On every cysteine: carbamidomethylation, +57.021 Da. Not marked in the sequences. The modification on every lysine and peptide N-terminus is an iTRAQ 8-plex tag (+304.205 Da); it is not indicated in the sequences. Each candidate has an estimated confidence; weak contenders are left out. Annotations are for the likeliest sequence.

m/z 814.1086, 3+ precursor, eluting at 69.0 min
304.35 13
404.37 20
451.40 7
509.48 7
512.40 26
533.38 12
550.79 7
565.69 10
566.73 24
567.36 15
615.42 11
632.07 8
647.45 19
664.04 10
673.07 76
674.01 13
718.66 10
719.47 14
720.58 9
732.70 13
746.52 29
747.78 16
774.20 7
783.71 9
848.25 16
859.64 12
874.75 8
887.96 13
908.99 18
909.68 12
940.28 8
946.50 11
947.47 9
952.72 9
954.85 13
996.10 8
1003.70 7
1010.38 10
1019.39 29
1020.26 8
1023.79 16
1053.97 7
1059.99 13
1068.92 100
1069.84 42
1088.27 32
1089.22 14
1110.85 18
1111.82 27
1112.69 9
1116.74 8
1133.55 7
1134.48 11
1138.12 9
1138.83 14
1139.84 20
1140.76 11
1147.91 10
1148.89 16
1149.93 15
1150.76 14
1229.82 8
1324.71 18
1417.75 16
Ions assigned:
* 304.35 = y2
* 952.72 = y5
* 1023.79 = y6
* 512.40 = y6²⁺
* 1324.71 = y9
* 719.47 = y10²⁺
* 848.25 = y13²⁺
* 954.85 = y15²⁺
* 1019.39 = y16²⁺
* 404.37 = b1
* 533.38 = b2
* 647.45 = b3
* 746.52 = b4
* 859.64 = b5
* 1003.70 = b7
* 1116.74 = b8
* 1417.75 = b11
* 1068.92 = b15²⁺
* 1133.55 = b16²⁺
Ranked matches:
1) VENVLSGLGEDASKEER [99%]
Formula: C89[13C]14H174N28[15N]2O37
Calculated monoisotopic mass: 2439.3067 Da
Precursor error: -1.1 ppm
Matched intensity: 37%
Bond coverage: 11 of 16
Source protein: Shroom family member 3 (Shroom3, A0ABK0LXV9)
Protein positions: 1849-1865
Order taken from the database: S6-G7, G9-D11, S13-E15

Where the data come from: The sample material stems from Rattus rattus. The sample: material: INS-1E insulinoma cells; strain: INS-1E. The peptides come from proteins digested with trypsin. Mass spectrometer: LTQ Orbitrap Velos. Fragmentation method: CID. Fragments were measured at unit resolution, so match them within 0.5 m/z.